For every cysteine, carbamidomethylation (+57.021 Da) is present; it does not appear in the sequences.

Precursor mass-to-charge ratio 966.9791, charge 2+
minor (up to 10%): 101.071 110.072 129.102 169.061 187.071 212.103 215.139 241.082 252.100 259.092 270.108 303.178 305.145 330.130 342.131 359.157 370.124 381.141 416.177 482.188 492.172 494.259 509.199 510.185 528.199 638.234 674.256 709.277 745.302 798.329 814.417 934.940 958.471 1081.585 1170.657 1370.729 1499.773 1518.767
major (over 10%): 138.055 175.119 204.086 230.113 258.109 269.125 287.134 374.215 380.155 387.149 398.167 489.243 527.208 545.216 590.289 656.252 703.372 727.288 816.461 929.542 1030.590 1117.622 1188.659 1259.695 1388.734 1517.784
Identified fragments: 1117.622 = y10, 1188.659 = y11, 1259.695 = y12, 703.372 = y6, 816.461 = y7, 590.289 = y5, 1388.734 = y13, 374.215 = y3, 929.542 = y8, 1517.784 = y14, 1030.590 = y9, 527.208 = b5-H2O, 175.119 = y1, 398.167 = b4-H2O, 489.243 = y4, 727.288 = b7-H2O, 287.134 = GTQ internal, 258.109 = QE internal, 269.125 = GTQ-H2O internal, 656.252 = b6-H2O, 230.113 = TQ internal, 545.216 = b5, 387.149 = QEE internal, 1499.773 = y14-H2O, 270.108 = b3-H2O, 101.071 = imm Q, 212.103 = TQ-H2O internal, 303.178 = y2, 416.177 = b4, 241.082 = EE-H2O internal, 798.329 = b8-H2O, 330.130 = EEA internal, 745.302 = b7, 1370.729 = y13-H2O, 359.157 = TQE internal, 259.092 = EE internal, 958.471 = p-NH3++, 169.061 = b2-H2O, 814.417 = y15-H2O++, 187.071 = b2, 528.199 = b5-NH3, 215.139 = TL internal, 674.256 = b6, 1170.657 = y11-H2O
ID: EGTQEEAASTLLLTDAQR
Estimated confidence: very strong
Modified residues: none
Molecular formula: C79H133N23O33
Theoretical neutral mass: 1931.9436 Da
Precursor error: +0.0 ppm
Intensity explained: 87%
Backbone bonds with an ion: 15 of 17
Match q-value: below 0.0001
Organism: Mus musculus

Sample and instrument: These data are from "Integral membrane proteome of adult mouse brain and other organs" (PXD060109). The origin of the sample is Mus musculus. The sample: genotype: wild type; material: kidney; extract: integral membrane fraction (carbonate-extracted); time: adult. The digest was prepared with trypsin.